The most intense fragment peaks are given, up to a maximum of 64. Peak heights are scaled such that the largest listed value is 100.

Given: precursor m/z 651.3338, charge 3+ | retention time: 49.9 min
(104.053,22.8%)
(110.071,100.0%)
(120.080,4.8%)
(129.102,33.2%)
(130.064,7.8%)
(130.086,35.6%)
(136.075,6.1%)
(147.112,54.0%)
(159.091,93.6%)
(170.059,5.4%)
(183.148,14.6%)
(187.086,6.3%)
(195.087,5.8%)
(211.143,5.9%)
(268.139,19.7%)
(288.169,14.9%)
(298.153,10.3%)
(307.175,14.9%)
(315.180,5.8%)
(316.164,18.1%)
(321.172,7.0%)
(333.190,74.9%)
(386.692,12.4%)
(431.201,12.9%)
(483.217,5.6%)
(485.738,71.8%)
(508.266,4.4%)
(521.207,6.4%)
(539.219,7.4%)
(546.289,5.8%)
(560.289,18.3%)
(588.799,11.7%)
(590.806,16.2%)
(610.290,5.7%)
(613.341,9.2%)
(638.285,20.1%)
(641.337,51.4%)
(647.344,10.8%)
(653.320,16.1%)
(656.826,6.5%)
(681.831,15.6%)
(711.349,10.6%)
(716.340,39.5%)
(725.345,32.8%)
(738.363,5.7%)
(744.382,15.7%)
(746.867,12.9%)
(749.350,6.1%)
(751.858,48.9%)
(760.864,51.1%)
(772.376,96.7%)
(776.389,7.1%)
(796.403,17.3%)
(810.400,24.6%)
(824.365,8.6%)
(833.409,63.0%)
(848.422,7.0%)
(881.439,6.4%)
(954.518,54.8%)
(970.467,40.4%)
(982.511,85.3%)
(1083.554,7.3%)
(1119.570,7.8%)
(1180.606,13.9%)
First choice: (-17.03)-QRYPIMPIHGEGSAVWK - 99%
Mods: cyclisation to pyroglutamate on the N-terminus | Molecular formula: C90H134N24O23S | Calculated mass: 1950.9774 Da | Neutral mass: 1950.980 Da | Order taken from the database: Q1-R2, P4-I5
Interpreted peaks: 104.053: Imm-M, 110.071: Imm-H, 129.102: y1-H2O, 130.086: y1-NH3, 136.075: Imm-Y, 147.112: y1, 159.091: Imm-W, 183.148: internal PI-CO, 195.087: internal HG, 211.143: internal PI, 268.139: b2, 315.180: y2-H2O, 316.164: y2-NH3, 321.172: b5(2+), 333.190: y2, 386.692: b6(2+), 431.201: b3, 485.738: y9(2+), 560.289: b9(2+), 588.799: b10(2+), 590.806: y11(2+), 613.341: a5, 641.337: b5, 647.344: y6, 653.320: b11(2+), 681.831: b12(2+), 716.340: b13-H2O(2+), 725.345: b13(2+), 744.382: a6, 751.858: b14-H2O(2+), 760.864: b14(2+), 772.376: b6, 776.389: y7, 810.400: b15(2+), 833.409: y8, 954.518: a8, 970.467: y9, 982.511: b8, 1083.554: y10, 1119.570: b9, 1180.606: y11

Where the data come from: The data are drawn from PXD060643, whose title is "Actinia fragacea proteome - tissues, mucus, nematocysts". Biological source: Actinia fragacea. Recorded for this sample: extract: SDT buffer protein extract, trypsin digest. The digesting enzyme was trypsin. The instrument used was Q Exactive HF.